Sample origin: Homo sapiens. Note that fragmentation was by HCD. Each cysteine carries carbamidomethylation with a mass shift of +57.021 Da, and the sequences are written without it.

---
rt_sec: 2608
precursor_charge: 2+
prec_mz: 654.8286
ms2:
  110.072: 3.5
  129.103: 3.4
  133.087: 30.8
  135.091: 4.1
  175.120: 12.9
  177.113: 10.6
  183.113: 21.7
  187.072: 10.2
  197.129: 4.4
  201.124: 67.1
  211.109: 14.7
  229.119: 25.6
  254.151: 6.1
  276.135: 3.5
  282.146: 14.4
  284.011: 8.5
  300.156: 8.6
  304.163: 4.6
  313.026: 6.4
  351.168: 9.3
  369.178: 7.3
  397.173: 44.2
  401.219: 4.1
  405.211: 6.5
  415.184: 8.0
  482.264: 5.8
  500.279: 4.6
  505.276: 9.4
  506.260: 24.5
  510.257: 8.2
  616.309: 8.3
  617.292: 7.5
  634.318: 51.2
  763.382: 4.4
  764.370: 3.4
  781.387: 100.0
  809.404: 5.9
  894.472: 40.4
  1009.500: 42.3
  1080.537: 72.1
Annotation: y(1) = 175.120, int AD = 187.072, a(2) = 201.124, b(2)-H2O = 211.109, b(2) = 229.119, int FQ = 276.135, b(3)-H2O = 282.146, b(3) = 300.156, y(2) = 304.163, b(4)-H2O = 397.173, y(3) = 405.211, b(4) = 415.184, y(4) = 506.260, b(5)-H2O = 510.257, y(5)-H2O = 616.309, y(5)-NH3 = 617.292, y(5) = 634.318, y(6)-H2O = 763.382, y(6) = 781.387, y(7) = 894.472, y(8) = 1009.500, y(9) = 1080.537
Plausible peptides:
  EVADLFQTTQ(+0.98)R, 0.99
Modified residues: deamidation on Q10 | Formula: C56H89N15O21 | Monoisotopic mass: 1307.6357 Da | Precursor mass error: +5.3 ppm | Share of listed intensity explained: 79% | From protein: Bis(5'-adenosyl)-triphosphatase (FHIT, P49789) | Residues: 54-64